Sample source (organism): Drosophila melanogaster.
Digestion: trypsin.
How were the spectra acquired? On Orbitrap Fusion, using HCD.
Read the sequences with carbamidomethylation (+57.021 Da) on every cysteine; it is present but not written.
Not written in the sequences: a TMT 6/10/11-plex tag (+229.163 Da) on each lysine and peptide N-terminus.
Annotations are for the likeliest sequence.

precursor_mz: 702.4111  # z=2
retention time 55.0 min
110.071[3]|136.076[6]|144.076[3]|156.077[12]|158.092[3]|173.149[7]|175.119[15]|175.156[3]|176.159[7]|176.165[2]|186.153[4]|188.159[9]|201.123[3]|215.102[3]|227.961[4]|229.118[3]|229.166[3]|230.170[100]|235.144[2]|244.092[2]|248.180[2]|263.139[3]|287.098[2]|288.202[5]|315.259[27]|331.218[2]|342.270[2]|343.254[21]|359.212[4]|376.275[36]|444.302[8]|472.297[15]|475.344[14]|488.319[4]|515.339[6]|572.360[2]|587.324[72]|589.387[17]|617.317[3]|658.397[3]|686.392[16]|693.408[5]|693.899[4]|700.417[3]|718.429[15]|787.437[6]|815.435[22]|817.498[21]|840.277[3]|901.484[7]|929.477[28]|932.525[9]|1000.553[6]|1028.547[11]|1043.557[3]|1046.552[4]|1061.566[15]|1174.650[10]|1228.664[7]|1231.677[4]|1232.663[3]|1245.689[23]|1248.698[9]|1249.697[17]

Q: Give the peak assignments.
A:
- 376.275: y1 +K
- 475.344: y2 +V
- 589.387: y3 +N
- 718.429: y4 +E
- 817.498: y5 +V
- 932.525: y6 +D
- 1061.566: y7 +E
- 343.254: b1 +I
- 472.297: b2 +E
- 587.324: b3 +D
- 686.392: b4 +V
- 815.435: b5 +E
- 929.477: b6 +N
- 1028.547: b7 +V
- 572.360: y3-NH3
- 700.417: y4-H2O
- 1043.557: y7-H2O
- 315.259: a1
- 444.302: a2
- 658.397: a4
- 787.437: a5
- 901.484: a6
- 1000.553: a7
- 693.408: precursor-H2O(2+)
- 693.899: precursor-NH3(2+)
- 201.123: int. VE-CO
- 215.102: int. DV
- 229.118: int. VE
- 244.092: int. EN
- 230.170: whole tag

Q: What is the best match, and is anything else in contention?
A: IEDVENVK 99%

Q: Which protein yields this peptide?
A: Drosophila dodeca-satellite protein 1 (Dp1, Q9U982), residues 1198 to 1205.

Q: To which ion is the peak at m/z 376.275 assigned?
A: The ion at m/z 376.275 is y1, corresponding to the last residue (K), charge 1+.

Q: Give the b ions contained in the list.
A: b1, b2, b3, b4, b5, b6 and b7.